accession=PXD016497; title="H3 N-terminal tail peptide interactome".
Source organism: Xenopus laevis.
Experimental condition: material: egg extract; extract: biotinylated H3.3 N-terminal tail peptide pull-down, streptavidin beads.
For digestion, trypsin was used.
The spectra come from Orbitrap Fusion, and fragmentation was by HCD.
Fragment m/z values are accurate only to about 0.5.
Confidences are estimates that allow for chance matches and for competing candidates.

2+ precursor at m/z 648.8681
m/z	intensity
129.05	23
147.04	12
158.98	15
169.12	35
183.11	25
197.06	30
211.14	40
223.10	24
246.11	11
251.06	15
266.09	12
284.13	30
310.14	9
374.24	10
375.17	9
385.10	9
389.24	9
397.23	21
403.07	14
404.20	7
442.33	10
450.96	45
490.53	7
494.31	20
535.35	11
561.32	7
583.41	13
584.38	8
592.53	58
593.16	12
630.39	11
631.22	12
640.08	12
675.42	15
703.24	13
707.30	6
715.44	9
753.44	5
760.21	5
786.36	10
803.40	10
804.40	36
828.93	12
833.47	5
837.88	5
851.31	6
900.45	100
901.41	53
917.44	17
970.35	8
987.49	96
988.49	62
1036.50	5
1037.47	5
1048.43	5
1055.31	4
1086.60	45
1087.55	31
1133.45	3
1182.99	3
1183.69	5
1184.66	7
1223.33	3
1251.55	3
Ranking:
1) LPVSPQNTVSVR [0.99]
Modified residues: none; Error: +1.5 ppm; Intensity explained: 57%; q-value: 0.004; Specificity: one end was not made by the enzyme
Labelled peaks:
183.11 a2+
211.14 b2+
310.14 b3+
397.23 b4+
450.96 y8++
494.31 b5+
561.32 y5+
583.41 y11-H2O++
592.53 y11++
640.08 prec-H2O++
675.42 y6+
786.36 y7-NH3+
803.40 y7+
900.45 y8+
901.41 y8+ iso1
987.49 y9+
988.49 y9+ iso1
1086.60 y10+
1087.55 y10+ iso1
1183.69 y11+